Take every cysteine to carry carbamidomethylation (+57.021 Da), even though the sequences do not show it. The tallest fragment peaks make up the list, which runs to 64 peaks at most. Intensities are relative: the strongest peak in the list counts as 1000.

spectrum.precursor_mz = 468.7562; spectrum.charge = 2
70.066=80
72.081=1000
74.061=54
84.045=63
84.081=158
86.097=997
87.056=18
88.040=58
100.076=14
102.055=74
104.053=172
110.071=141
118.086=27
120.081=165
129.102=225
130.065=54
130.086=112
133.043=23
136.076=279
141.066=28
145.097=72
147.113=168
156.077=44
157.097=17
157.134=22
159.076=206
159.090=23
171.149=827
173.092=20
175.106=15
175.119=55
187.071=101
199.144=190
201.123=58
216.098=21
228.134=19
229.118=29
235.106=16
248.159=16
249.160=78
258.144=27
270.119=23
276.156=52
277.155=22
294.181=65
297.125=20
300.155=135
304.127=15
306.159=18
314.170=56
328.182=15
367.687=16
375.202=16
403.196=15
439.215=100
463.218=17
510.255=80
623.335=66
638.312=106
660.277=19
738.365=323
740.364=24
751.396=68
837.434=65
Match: VVDLAYEK (confidence 99%)
PTMs: none; Theoretical neutral mass: 935.4964 Da; Backbone bonds with an ion: 7 of 7; From protein: Protein phosphatase 1 regulatory subunit 3E (PPP1R3E, Q9H7J1); Taxon: Homo sapiens; Observed mass: 935.498 Da; Residues whose order the peaks leave open: none
Peak assignments: 72.081 [immonium V], 84.045 [immonium E-H2O], 84.081 [immonium K-NH3], 86.097 [immonium L/I], 88.040 [immonium D], 102.055 [immonium E], 129.102 [y1-H2O+], 130.086 [y1-NH3+], 136.076 [immonium Y], 147.113 [y1+], 171.149 [a2+], 199.144 [b2+], 201.123 [internal-DL-CO], 229.118 [internal-DL], 235.106 [internal-AY], 258.144 [y2-H2O+], 276.156 [y2+], 300.155 [internal-DLA], 314.170 [b3+], 439.215 [y3+], 463.218 [internal-DLAY], 510.255 [y4+], 623.335 [y5+], 738.365 [y6+], 837.434 [y7+]

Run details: The sample was prepared from Homo sapiens. Experimental condition: material: peripheral blood mononuclear cell nuclear extract; treatment: none (nuclear proteome); extract: nuclear extract, FASP digest; method: label-free, SAX fractionation; fraction: SAX pH 5. Cleavage enzyme: trypsin. Ions fragmented via HCD.